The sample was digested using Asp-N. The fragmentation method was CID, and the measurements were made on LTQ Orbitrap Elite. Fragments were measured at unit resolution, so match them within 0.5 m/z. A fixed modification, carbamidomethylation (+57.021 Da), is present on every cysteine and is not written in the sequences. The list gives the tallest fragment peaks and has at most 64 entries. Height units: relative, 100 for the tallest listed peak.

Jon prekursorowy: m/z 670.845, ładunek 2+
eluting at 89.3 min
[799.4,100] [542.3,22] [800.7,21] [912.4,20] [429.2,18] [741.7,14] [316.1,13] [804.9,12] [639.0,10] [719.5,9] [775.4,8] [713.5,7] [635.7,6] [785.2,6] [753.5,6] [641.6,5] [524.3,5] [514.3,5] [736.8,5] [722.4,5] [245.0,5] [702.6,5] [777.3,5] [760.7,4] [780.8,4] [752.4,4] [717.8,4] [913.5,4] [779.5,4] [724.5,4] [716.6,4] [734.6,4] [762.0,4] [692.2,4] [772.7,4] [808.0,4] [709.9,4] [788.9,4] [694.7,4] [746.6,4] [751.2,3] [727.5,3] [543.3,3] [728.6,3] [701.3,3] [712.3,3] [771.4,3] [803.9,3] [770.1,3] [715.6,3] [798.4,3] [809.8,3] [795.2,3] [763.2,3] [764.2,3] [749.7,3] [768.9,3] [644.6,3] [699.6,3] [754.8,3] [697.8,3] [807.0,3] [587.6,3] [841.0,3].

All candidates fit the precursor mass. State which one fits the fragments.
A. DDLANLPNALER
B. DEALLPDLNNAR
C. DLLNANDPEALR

B, sequence DEALLPDLNNAR. Per candidate, the matched b and y ions number 1 for A, 10 for B and 1 for C.

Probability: 0.99
Interpreted peaks: 245.0 is b2; 316.1 is b3; 429.2 is b4; 514.3 is a5; 524.3 is b5-H2O; 542.3 is b5; 543.3 is b5 iso1; 799.4 is y7; 912.4 is y8; 913.5 is y8 iso1